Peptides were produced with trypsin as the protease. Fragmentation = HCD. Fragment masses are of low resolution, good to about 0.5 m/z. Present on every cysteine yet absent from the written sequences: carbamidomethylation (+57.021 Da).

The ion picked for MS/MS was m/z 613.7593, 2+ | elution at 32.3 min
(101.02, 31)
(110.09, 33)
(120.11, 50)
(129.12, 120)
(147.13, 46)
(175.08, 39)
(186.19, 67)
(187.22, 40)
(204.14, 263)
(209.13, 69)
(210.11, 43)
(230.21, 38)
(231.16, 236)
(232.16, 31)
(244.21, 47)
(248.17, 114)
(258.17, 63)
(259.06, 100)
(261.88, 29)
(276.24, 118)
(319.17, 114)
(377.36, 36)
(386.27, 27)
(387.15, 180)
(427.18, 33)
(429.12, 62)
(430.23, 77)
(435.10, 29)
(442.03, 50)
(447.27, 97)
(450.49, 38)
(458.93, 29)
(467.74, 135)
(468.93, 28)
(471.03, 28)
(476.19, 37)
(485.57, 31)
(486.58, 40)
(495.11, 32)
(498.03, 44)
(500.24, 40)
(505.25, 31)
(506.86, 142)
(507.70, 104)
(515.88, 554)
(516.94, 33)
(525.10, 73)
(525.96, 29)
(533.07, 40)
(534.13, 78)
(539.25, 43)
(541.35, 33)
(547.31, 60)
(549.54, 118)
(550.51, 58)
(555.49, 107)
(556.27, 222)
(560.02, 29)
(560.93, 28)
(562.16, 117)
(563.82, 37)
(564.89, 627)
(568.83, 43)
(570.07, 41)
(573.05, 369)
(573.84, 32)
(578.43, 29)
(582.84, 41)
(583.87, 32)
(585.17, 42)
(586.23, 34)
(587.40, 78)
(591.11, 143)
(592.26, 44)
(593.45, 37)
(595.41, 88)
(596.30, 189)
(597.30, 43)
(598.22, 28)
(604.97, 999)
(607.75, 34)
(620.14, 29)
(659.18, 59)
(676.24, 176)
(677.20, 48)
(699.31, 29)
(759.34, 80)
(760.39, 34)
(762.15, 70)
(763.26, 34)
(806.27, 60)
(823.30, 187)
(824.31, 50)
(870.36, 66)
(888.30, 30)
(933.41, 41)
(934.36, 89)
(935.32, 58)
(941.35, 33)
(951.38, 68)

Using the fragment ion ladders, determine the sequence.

The precursor sits at m/z 613.7593 with charge 2+, so the neutral mass is 1225.504 Da.

y series, C-terminal residue first, counted from water plus a proton (19.018):
y1 147.13: +128.11 = K/Q
y2 204.14: +57.01 = G
y3 319.17: +115.03 = D
y4 447.27: +128.10 = K/Q
y5 562.16: +114.89 = D
y6 676.24: +114.08 = N
y7 823.30: +147.06 = a gap consistent with F, or M(+15.99)
y8 951.38: +128.08 = K/Q
Last y ion to MH+: 275.13 = a gap (could be C(+57.02) + D, or F + K/Q, or K/Q + M(+15.99), in either order)

Result: <275.13>(K/Q)<147.06>ND(K/Q)DG(K/Q), incomplete where a mass is shown.

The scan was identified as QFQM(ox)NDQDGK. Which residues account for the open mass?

275.13 Da is QF, whose residues add up to 275.127.
147.06 Da is M(ox), whose residues add up to 147.035.
Its calculated mass is 1225.503 Da, and the precursor gives 1225.504.

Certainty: very high, 99%
Ions assigned:
101.02 → a1
120.11 → imm(F)
129.12 → y1-18
147.13 → y1
204.14 → y2
248.17 → a2
258.17 → b2-18
259.06 → b2-17
276.24 → b2
319.17 → y3
386.27 → b3-18
387.15 → b3-17
430.23 → y4-17
447.27 → y4
534.13 → b4-17
562.16 → y5
604.97 → precursor-18^2+
676.24 → y6
677.20 → y6 iso1
806.27 → y7-17
823.30 → y7
824.31 → y7 iso1
933.41 → y8-18
934.36 → y8-17
935.32 → y8-17 iso1
951.38 → y8